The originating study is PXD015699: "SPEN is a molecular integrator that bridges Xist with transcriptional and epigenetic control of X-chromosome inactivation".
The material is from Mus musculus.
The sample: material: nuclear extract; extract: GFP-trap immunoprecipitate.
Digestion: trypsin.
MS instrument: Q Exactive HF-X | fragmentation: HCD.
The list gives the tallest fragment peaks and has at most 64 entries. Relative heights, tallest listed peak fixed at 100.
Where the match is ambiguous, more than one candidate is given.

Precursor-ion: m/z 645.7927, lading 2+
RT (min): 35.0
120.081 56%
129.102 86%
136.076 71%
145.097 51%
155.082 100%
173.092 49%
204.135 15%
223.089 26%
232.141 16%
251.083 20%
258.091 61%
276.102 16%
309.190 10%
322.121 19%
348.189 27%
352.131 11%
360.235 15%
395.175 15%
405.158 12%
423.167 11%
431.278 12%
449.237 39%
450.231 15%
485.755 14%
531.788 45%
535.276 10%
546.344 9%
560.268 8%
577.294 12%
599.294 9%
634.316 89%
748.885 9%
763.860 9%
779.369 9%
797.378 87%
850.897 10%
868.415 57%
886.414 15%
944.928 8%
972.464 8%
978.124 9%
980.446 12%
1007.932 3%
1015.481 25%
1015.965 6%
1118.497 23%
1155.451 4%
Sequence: ATCFAYGQTGSGK
Assignment confidence: 0.99
Mods: none | Precursor mass error: -0.1 ppm
Annotation: 120.081 (immonium F); 129.102 (y1-H2O+); 136.076 (immonium Y); 145.097 (a2+); 155.082 (b2-H2O+); 173.092 (b2+); 204.135 (y2+); 223.089 (internal CF-CO); 251.083 (internal CF); 258.091 (b3-H2O+); 276.102 (b3+); 322.121 (internal CFA); 348.189 (y4+); 352.131 (internal TCF); 395.175 (a4+); 405.158 (b4-H2O+); 423.167 (b4+); 449.237 (y5+); 560.268 (y6-NH3+); 577.294 (y6+); 634.316 (y7+); 779.369 (y8-H2O+); 797.378 (y8+); 868.415 (y9+); 1015.481 (y10+); 1118.497 (y11+)